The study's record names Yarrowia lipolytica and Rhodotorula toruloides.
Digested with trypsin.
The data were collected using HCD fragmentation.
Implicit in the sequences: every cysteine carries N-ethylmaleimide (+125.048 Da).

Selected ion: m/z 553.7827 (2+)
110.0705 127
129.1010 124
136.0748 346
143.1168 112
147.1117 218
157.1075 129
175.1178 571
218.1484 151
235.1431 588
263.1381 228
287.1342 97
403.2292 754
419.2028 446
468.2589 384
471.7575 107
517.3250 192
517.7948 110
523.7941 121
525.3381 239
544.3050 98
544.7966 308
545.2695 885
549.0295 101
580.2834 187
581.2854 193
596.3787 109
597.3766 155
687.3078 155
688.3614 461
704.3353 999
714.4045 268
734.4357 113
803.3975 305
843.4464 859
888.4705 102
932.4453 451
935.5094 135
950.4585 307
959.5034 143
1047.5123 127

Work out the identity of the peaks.
157.1075 = y1-H2O | 175.1178 = y1 | 287.1342 = y2-NH3 | 403.2292 = y3 | 419.2028 = b3 | 545.2695 = parent-NH3++ | 687.3078 = b6-NH3 | 688.3614 = y6 | 704.3353 = b6 | 803.3975 = b7 | 932.4453 = b8 | 950.4585 = y8

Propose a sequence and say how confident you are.
RFDAVDVER
Probability: 99%

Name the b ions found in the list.
b3, b6, b7 and b8.